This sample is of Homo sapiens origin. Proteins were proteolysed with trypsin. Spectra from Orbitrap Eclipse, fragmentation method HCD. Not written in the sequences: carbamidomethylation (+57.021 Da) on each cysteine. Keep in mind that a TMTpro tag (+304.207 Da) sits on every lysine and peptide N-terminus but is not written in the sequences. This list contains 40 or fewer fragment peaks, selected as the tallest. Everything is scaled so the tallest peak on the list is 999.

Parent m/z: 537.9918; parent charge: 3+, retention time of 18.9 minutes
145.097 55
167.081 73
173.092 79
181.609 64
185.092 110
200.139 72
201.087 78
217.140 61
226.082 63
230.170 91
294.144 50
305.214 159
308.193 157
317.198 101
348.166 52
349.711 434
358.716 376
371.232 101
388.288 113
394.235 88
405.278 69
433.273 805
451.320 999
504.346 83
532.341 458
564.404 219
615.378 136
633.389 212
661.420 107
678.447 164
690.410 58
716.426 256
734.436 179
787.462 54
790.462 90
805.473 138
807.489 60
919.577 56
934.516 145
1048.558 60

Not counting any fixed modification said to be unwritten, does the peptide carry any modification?
None.

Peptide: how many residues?
9 residues.

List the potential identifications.
QVTTAENLK
Certainty: 99%

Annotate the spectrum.
- internal TA-CO, 145.097
- internal TA, 173.092
- internal AE, 201.087
- whole tag, 305.214
- a1+, 405.278
- b1+, 433.273
- y1+, 451.320
- a2+, 504.346
- b2+, 532.341
- y2+, 564.404
- b3-H2O+, 615.378
- b3+, 633.389
- y3-NH3+, 661.420
- y3+, 678.447
- b4-H2O+, 716.426
- b4+, 734.436
- b5-H2O+, 787.462
- y4-NH3+, 790.462
- b5+, 805.473
- y4+, 807.489
- b6+, 934.516
- b7+, 1048.558

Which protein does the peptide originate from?
Origin recognition complex subunit 5 (ORC5, O43913), residues 108 to 116.

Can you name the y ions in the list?
y1, y2, y3 and y4.